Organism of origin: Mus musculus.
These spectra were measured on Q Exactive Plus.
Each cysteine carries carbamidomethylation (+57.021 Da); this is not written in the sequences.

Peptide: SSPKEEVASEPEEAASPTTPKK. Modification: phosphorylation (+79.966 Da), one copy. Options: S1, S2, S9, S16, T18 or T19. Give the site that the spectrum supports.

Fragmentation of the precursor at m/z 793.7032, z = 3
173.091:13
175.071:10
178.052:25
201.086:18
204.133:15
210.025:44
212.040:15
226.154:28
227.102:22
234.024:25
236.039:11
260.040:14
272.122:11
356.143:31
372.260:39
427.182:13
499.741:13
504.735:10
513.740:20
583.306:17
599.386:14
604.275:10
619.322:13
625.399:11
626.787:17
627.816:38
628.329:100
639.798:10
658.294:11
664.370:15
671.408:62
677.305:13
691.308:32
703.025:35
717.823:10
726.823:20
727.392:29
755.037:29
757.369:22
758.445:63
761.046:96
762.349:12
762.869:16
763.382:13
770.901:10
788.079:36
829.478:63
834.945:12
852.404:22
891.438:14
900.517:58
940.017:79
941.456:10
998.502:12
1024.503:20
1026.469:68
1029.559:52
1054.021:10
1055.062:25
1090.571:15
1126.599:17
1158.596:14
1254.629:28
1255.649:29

The modification is placed on S9, which gives SSPKEEVAS(ph)EPEEAASPTTPKK. On the basis of b3 at 272.122, b6 at 658.294 and b7 at 757.369, the site that fits is S9, not S2. Supporting ion data: y12^2 at 628.329, y7 at 758.445 and y8 at 829.478. Fit: S9, not S16. Judged by b3 at 272.122, b6 at 658.294 and b7 at 757.369, the fit is to S9 and not to S1.

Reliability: confident, 99%
Matched peaks: 628.329 [y12^2], 761.046 [parent-H3PO4^3], 1026.469 [b10-H3PO4], 829.478 [y8], 758.445 [y7], 671.408 [y6], 900.517 [y9], 1029.559 [y10], 372.260 [y3], 691.308 [b13-H3PO4^2], 356.143 [internal EPE], 1255.649 [y12], 226.154 [internal PK], 852.404 [y16-H2O^2], 757.369 [b7], 227.102 [internal EP], 513.740 [b10-H3PO4^2], 726.823 [b14-H3PO4^2], 201.086 [internal EA], 626.787 [b12-H3PO4^2], 583.306 [internal PKEEV], 762.869 [y15-H3PO4^2], 1158.596 [y11], 173.091 [internal EA-CO], 619.322 [y12-H2O^2], 427.182 [internal PEEA], 763.382 [y15-H3PO4^2 isotope], 762.349 [b15-H3PO4^2], 658.294 [b6], 272.122 [b3], 175.071 [b2], 941.456 [y18-H3PO4^2], 1054.021 [y20-H3PO4^2]